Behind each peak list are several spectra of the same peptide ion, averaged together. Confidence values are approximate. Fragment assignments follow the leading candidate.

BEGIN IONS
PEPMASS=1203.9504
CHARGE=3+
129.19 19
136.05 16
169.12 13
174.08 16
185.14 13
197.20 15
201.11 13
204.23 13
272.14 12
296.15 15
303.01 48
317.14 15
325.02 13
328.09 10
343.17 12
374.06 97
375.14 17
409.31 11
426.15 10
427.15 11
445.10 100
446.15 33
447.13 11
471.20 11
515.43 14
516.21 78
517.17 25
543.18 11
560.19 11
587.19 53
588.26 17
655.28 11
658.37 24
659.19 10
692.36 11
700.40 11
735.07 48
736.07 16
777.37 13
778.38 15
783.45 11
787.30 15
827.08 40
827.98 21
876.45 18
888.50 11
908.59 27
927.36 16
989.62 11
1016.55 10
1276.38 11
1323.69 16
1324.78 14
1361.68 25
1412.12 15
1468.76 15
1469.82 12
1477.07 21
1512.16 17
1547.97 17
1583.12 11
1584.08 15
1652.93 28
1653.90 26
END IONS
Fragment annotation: 204.23 is y2 +GK, 317.14 is y3 +L, 777.37 is y7, 876.45 is y8 +V, 989.62 is y9 +L, 1468.76 is y14, 735.07 is y14 2+, 778.38 is y15 2+ +S, 1652.93 is y16 +P, 827.08 is y16 2+, 908.59 is y17 2+ +Y, 1361.68 is y26 2+, 1412.12 is y27 2+ +T, 1477.07 is y28 2+ +E, 1512.16 is y29 2+ +A, 1547.97 is y30 2+ +A, 174.08 is b1 +[Acetyl]-M, 303.01 is b2 +E, 374.06 is b3 +A, 445.10 is b4 +A, 516.21 is b5 +A, 587.19 is b6 +A, 787.30 is b8 +AE, 427.15 is b4-H2O, 927.36 is b10-H2O, 1583.12 is b31 2+ or y31 2+, 136.05 is imm Y, 375.14 is b3 iso1, 517.17 is b5 iso1, 588.26 is b6 iso1, 1469.82 is y14 iso1, 1653.90 is y16 iso1
Top candidate: [Acetyl]-MEAAAAAETGLAQ[Deamidated]KPVVLYPSPGMGHLVSMIELGK - 0.99
Calculated mass: 3608.8292 Da
Stretches of unproven order: G10-L18, P22-H26, S29-E32, G34-K35

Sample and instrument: The sample comes from Zea mays. MS/MS fragmentation: HCD. Fragment masses are of low resolution, good to about 0.5 m/z.